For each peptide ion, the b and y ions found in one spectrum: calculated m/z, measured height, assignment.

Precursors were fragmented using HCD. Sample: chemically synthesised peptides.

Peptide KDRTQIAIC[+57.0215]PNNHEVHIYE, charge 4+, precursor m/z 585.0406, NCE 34
[148.060,323](y1)  [244.129,23](b2)  [311.124,999](y2)  [315.172,63](b5++)  [371.714,124](b6++)  [395.193,14](y6++)  [400.230,28](b3)  [407.233,331](b7++)
[424.208,32](y3)  [463.775,274](b8++)  [471.242,75](b12+++)  [516.928,29](b13+++)  [543.790,178](b9++)  [559.942,227](b14+++)  [561.267,69](y4)  [592.965,186](b15+++)
[612.961,18](y15+++)  [626.291,103](y10++)  [629.337,304](b5)  [638.651,233](b16+++)  [649.338,24](b11++)  [660.335,31](y5)  [676.346,16](b17+++)  [706.307,66](y11++)
[737.020,19](y18+++)  [742.421,80](b6)  [762.849,24](y12++)  [774.889,55](b13++)  [789.378,44](y6)  [813.458,174](b7)  [839.410,267](b14++)  [888.944,431](b15++)
[926.542,143](b8)  [957.474,147](b16++)  [1040.480,17](y8)  [1086.572,29](b9)  [1251.575,51](y10)

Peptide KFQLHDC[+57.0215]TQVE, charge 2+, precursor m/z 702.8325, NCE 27
[148.060,83](y1)  [247.129,168](y2)  [276.171,21](b2)  [375.187,31](y3)  [385.203,6](b6++)  [404.229,40](b3)  [465.219,25](b7++)  [476.235,18](y4)
[515.742,97](b8++)  [517.313,53](b4)  [579.772,999](b9++)  [629.306,809](b10++)  [636.266,18](y5)  [654.372,106](b5)  [751.293,7](y6)  [769.399,74](b6)
[888.352,49](y7)  [929.430,38](b7)  [1001.436,17](y8)  [1030.477,70](b8)  [1129.494,24](y9)  [1158.536,115](b9)  [1257.604,13](b10)  [1276.563,23](y10)

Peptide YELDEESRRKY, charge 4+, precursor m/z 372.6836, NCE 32
[182.081,209](y1)  [293.113,229](b2)  [310.176,35](y2)  [355.209,306](y5++)  [419.730,305](y6++)  [442.221,28](y10+++)  [484.251,524](y7++)  [541.765,999](y8++)
[598.307,128](y9++)